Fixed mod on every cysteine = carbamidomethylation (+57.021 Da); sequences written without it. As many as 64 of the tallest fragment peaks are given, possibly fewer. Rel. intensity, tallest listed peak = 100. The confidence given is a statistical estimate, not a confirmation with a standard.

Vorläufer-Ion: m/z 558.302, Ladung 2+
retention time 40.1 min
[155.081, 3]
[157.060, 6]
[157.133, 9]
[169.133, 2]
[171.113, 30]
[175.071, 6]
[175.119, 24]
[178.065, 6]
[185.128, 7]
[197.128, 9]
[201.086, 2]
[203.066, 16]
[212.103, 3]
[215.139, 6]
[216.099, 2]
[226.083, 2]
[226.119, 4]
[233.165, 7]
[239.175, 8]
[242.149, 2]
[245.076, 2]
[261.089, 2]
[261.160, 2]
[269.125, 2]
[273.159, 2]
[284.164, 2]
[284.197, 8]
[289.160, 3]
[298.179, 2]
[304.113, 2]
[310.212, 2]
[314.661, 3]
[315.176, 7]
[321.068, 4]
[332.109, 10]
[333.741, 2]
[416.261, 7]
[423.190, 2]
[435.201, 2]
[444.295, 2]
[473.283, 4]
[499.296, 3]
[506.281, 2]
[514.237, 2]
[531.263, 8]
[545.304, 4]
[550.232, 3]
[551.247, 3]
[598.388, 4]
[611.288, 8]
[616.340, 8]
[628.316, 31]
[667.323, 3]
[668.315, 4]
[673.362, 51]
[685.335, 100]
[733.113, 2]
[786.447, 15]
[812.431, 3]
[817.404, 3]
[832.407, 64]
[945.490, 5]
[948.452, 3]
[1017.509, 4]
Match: VALFGPNQNR (prob. 99%)
Intensity explained: 58%
Bonds covered: 7 of 9
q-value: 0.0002
Order taken from the database: V1-A2, N7-Q8
Ion assignments:
int(GP) 155.081
int(AL-CO) 157.133
b2 171.113
y1 175.119
int(AL) 185.128
int(PN) 212.103
int(LF-CO) 233.165
int(LF) 261.160
int(GPN) 269.125
b3 284.197
y2 289.160
y5++ 314.661
y4-NH3 514.237
y4 531.263
y5-NH3 611.288
y5 628.316
y6-NH3 668.315
y6 685.335
y7 832.407
y8 945.490

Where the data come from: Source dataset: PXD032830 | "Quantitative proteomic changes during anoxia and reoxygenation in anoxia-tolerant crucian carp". Enzymatic digestion was performed using trypsin. Acquired on Q Exactive.